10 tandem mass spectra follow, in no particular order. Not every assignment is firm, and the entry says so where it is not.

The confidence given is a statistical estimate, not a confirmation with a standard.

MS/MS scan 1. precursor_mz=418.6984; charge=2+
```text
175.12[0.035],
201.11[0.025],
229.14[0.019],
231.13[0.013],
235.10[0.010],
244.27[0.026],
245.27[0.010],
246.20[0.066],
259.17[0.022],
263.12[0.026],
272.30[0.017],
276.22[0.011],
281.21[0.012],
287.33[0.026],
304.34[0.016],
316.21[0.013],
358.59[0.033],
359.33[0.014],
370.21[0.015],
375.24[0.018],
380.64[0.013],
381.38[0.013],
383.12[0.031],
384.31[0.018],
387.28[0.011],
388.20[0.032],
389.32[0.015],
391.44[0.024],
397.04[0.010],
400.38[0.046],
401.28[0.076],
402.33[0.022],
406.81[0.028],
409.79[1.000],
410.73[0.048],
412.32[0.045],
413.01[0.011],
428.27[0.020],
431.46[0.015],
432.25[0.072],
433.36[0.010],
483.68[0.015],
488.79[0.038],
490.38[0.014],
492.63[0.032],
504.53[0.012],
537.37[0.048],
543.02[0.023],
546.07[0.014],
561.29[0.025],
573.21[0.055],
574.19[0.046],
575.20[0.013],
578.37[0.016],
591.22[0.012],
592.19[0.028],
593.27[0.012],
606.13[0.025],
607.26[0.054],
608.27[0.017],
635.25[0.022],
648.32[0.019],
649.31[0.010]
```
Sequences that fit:
  QFEGEAR: more likely than not, 80%
Neutral mass: 835.382 Da
What each peak is:
precursor-18^2 409.79
y4 432.25
y2 246.20
b5-18 573.21
y1 175.12
b3-17 388.20
y5 561.29
b2-17 259.17
y4 13C 433.36

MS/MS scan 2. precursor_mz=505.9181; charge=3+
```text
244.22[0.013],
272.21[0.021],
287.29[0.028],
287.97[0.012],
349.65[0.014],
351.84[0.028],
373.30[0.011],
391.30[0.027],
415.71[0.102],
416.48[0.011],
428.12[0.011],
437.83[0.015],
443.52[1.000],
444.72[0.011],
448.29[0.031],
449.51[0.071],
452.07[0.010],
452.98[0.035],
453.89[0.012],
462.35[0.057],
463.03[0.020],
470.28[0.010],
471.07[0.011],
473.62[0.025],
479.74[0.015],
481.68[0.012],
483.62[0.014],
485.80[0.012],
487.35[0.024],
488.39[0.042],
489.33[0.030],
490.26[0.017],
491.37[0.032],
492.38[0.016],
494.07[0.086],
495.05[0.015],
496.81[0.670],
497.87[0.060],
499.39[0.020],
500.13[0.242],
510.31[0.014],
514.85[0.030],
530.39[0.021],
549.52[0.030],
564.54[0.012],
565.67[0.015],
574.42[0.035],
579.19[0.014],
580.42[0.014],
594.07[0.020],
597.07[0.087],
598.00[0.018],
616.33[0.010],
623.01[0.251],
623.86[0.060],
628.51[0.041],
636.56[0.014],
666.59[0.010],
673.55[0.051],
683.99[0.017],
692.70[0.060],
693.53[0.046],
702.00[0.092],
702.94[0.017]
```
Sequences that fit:
  IGTPQDSDEIRER: about even, 60%
Neutral mass: 1514.732 Da
What each peak is:
y10^2 623.01
precursor-18^3 500.13
y10^3 415.71
y12^2 702.00
y11^2 673.55
y9^2 574.42
b3 272.21

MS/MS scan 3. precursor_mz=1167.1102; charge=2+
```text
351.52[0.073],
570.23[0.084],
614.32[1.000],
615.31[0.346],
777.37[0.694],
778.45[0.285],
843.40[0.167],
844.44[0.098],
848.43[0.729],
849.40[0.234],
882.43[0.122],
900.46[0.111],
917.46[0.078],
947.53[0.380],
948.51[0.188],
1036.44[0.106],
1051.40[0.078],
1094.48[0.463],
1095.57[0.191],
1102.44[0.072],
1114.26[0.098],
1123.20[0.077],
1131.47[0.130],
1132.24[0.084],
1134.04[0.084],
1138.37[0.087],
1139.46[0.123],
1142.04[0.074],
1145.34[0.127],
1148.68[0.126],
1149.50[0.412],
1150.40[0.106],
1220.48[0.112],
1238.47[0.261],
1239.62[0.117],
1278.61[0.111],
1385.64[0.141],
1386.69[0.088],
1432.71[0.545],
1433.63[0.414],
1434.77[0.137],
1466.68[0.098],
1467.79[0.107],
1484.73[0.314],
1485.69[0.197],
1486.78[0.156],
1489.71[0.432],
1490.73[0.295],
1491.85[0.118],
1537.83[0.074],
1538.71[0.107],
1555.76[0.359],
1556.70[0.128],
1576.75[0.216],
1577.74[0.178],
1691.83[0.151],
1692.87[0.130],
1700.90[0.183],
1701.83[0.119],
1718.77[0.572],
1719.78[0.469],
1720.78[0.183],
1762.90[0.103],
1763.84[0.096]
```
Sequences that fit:
  LVEEVADSGPGLAFVAYPEGIAK isolated at M+1: highly likely, 90%
Cleavages seen: 11 of 22; Neutral mass: 2332.206 Da (M+1 peak)
What each peak is:
y6 614.32
y8 848.43
y7 777.37
b17 1718.77
y14 1432.71
b17 13C 1719.78
y10 1094.48
y15 1489.71
y14 13C 1433.63
b12-18 1149.50
y9 947.53
b16 1555.76
y6 13C 615.31
b15 1484.73
y15 13C 1490.73
y7 13C 778.45
b13 1238.47
y8 13C 849.40
y16 1576.75
b15 13C 1485.69
y10 13C 1095.57
y9 13C 948.51
y16 13C 1577.74
b8 843.40
y17 1691.83
b14 1385.64
y17 13C 1692.87
b16 13C 1556.70
b9-18 or y18^2 882.43
b13 13C 1239.62
b13-18 1220.48
b9 900.46
y12 1278.61
b15-18 13C 1467.79
b11-18 1036.44
b12-18 13C 1150.40
y18 1762.90
b8 13C 844.44
b15-18 1466.68
y18 13C 1763.84
b14 13C 1386.69
b5 570.23
y21-18^2 1051.40
b16-18 1537.83

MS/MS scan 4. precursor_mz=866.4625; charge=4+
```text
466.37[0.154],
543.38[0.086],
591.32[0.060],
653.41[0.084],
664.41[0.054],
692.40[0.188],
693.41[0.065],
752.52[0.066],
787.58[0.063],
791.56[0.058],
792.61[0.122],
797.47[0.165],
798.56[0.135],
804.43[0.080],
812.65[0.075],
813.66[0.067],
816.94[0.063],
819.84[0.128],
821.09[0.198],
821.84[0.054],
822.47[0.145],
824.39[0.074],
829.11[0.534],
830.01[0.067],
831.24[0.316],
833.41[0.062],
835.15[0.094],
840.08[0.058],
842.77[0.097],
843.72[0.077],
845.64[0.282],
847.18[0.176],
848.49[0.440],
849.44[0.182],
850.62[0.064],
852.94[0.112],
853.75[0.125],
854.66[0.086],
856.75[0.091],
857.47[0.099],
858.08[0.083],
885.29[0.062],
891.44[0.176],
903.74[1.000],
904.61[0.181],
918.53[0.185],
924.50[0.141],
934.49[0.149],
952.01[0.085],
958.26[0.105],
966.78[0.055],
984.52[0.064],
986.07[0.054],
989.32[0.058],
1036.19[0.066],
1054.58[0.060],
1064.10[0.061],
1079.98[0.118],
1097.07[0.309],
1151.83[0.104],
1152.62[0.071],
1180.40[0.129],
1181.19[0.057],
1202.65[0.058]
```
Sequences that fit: no confident match
Neutral mass: 3461.821 Da

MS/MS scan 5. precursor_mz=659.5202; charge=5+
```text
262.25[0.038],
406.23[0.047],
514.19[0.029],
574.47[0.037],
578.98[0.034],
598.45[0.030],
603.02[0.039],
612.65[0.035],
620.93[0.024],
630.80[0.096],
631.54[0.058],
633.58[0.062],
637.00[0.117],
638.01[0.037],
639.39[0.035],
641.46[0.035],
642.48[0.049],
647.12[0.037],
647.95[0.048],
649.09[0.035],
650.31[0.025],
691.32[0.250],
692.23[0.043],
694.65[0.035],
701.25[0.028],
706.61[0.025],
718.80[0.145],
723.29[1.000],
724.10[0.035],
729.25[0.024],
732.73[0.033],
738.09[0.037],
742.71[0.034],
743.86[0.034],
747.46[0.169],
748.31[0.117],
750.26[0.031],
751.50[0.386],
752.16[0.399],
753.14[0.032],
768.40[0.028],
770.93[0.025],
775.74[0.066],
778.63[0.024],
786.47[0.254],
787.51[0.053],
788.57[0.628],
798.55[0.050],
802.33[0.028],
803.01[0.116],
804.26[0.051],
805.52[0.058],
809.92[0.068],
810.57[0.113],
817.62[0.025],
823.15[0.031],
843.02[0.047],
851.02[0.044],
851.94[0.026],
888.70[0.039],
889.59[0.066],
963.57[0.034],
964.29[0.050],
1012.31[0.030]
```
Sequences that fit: no confident match
Neutral mass: 3292.565 Da

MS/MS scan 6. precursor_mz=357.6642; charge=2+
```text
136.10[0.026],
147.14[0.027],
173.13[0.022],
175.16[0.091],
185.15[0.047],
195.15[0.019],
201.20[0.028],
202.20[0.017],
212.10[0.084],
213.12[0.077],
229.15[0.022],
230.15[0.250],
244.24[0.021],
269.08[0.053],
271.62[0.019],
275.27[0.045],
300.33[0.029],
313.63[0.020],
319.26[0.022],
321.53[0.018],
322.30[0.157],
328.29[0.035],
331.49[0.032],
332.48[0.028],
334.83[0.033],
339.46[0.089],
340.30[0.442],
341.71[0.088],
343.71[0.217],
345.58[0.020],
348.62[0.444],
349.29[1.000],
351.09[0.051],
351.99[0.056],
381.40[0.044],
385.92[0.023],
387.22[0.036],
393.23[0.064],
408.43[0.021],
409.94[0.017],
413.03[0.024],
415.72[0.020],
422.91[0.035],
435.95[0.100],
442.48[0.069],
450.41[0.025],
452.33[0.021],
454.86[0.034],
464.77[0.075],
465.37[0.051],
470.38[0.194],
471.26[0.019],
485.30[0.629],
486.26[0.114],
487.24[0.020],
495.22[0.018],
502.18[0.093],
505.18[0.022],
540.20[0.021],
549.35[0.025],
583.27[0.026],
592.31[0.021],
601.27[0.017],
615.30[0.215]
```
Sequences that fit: none found
Neutral mass: 713.314 Da

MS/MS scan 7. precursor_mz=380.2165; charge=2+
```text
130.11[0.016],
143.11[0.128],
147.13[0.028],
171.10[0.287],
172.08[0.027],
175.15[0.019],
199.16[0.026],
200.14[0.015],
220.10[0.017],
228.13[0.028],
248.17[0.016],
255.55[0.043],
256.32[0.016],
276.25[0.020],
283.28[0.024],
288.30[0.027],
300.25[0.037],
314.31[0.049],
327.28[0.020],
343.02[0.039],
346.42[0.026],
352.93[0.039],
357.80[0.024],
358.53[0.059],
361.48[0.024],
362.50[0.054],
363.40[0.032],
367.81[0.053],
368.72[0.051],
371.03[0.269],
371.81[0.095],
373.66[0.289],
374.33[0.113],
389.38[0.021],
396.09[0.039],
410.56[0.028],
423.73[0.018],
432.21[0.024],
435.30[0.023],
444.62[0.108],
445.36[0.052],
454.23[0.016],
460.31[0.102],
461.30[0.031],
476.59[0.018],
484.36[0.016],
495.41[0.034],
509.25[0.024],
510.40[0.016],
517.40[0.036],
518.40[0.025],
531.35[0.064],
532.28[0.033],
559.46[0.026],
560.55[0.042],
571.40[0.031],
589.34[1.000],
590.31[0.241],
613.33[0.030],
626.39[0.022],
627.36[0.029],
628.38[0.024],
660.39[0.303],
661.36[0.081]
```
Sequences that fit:
  VAEALEK: highly likely, 95%
Error: +1.4 ppm; Cleavages seen: 6 of 6; Taxon: Magallana gigas; Neutral mass: 758.418 Da
What each peak is:
y5 589.34
y6 660.39
b2 171.10
y5 13C 590.31
a2 143.11
y4 460.31
y6 13C 661.36
b3 300.25
y5-18 571.40
y4 13C 461.30
b6 613.33
y1 147.13
y3 389.38
y2 276.25

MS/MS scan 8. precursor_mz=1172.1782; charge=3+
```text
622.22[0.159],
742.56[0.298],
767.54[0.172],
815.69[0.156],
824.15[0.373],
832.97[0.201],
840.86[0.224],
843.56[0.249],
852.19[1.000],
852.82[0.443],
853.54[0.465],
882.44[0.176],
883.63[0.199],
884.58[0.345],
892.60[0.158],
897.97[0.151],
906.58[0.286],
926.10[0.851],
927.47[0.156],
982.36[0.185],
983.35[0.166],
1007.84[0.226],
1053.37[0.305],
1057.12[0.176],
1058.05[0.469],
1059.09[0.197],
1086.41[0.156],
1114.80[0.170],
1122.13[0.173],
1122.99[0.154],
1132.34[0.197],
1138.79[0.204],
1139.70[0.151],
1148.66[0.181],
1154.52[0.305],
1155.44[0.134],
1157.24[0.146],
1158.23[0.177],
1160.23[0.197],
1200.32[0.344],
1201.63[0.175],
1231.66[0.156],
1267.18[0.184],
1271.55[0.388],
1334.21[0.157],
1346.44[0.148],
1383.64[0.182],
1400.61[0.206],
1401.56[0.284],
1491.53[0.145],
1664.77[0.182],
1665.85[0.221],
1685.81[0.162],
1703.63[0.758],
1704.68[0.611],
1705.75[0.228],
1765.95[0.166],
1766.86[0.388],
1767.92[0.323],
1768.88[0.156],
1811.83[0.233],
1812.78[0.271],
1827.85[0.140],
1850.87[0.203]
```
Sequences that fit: no reliable match
Neutral mass: 3513.513 Da

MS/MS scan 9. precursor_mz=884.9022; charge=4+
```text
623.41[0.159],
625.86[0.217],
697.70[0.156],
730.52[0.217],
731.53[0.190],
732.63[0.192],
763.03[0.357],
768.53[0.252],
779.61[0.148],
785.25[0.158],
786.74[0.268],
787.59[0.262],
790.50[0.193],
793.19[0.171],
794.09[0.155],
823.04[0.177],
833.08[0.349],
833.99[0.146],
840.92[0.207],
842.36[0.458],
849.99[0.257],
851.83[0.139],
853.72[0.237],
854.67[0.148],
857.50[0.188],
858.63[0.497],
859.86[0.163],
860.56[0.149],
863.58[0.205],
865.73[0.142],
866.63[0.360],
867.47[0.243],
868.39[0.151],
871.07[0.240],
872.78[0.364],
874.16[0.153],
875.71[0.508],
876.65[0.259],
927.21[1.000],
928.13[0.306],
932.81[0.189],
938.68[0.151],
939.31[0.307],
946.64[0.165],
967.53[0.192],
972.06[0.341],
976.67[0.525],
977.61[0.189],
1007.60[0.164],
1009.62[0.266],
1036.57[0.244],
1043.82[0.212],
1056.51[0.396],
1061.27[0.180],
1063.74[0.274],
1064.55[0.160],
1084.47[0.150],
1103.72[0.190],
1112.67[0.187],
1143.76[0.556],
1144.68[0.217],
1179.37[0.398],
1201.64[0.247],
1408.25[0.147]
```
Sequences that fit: no reliable match
Neutral mass: 3535.580 Da

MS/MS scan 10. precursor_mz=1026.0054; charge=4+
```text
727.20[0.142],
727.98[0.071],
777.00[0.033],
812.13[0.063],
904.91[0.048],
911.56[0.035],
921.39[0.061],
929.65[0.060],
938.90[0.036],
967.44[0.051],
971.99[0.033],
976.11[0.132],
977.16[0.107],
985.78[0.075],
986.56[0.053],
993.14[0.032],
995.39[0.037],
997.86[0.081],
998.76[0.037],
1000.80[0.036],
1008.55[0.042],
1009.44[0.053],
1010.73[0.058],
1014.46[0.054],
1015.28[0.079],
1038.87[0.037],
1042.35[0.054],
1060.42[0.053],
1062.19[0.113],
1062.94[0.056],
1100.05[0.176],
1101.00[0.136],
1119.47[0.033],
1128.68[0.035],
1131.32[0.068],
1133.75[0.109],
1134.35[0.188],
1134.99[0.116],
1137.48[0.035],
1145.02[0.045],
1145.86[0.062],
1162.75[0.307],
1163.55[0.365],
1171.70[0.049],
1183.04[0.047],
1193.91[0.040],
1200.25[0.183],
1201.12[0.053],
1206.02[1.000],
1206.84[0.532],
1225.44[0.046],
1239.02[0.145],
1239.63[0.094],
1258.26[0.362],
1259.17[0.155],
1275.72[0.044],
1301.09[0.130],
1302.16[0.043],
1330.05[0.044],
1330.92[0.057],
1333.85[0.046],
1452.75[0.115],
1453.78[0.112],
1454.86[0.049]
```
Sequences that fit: unassigned
Neutral mass: 4099.992 Da

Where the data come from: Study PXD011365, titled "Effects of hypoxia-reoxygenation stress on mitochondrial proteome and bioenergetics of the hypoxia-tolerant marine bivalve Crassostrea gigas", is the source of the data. The biological material was derived from Magallana gigas. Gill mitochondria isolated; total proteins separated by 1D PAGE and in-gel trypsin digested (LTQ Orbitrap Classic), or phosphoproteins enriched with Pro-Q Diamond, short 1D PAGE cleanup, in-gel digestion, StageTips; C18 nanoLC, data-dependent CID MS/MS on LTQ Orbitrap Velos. Protease: trypsin. Low-resolution MS/MS; allow 0.5 m/z on fragment masses.